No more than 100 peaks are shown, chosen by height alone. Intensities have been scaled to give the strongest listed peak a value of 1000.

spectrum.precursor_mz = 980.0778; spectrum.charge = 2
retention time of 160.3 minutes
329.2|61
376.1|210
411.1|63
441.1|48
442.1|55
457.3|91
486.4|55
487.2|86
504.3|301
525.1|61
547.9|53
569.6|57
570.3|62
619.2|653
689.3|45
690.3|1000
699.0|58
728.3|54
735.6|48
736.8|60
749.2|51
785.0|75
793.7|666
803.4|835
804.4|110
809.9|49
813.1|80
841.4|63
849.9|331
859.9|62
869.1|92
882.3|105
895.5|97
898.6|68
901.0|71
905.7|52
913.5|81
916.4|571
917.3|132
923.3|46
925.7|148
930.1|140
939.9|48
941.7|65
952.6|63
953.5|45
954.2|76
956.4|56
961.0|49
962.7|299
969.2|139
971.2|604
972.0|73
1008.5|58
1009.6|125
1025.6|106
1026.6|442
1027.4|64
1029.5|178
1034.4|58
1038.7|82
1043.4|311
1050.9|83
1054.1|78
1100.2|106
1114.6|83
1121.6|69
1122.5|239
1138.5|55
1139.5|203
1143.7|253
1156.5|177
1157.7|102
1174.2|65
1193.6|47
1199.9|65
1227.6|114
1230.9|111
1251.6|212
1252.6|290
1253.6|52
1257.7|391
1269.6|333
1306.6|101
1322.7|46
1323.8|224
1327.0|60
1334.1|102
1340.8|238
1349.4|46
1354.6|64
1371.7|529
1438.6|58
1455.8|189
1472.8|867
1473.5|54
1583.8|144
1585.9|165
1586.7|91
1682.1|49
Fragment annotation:
376.1	y1 +K[TMT6plex]
504.3	y2 +Q
619.2	y3 +D
690.3	y4 +A
803.4	y5 +L
916.4	y6 +L
1029.5	y7 +L
1143.7	y8 +N
1257.7	y9 +N
1371.7	y10 +N
1472.8	y11 +T
736.8	y11(2+)
1585.9	y12 +L
793.7	y12(2+)
849.9	y13(2+) +L
487.2	b4
1043.4	b9
1156.5	b10 +L
1269.6	b11 +L
1340.8	b12 +A
1455.8	b13 +D
1583.8	b14 +Q
1354.6	y10-17
570.3	b5-18
913.5	b8-17
1138.5	b10-18
1139.5	b10-17
1252.6	b11-17
1322.7	b12-18
971.2	prec-18(2+)
804.4	y5 iso1
917.3	y6 iso1
1157.7	b10 iso1
1253.6	b11-17 iso1
1586.7	y12 iso1
Suggested sequence: IFLLTNNNLLLADQK[TMT6plex]
Probability: 0.99
Alternative assignments: none
PTMs: a TMT 6/10/11-plex tag on K15; Elemental formula: C87[13C]4H152N21[15N]O25; Explained intensity: 64%; Cleavages seen: 13 of 14; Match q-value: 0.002; Protein: Unconventional myosin-Ib (MYO1B, O43795); Location: 1007-1021; Species: Homo sapiens; Stretches of unproven order: I1-F2

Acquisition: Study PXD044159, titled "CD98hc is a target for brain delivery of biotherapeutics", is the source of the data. Species: Homo sapiens. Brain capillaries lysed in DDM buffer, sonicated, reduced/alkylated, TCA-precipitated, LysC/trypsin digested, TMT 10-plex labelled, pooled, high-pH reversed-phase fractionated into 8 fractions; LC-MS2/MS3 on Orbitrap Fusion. Cleavage enzyme: trypsin. Fragment spectra were generated by CID and measured on Orbitrap Fusion. Fragment tolerance: 0.5 m/z.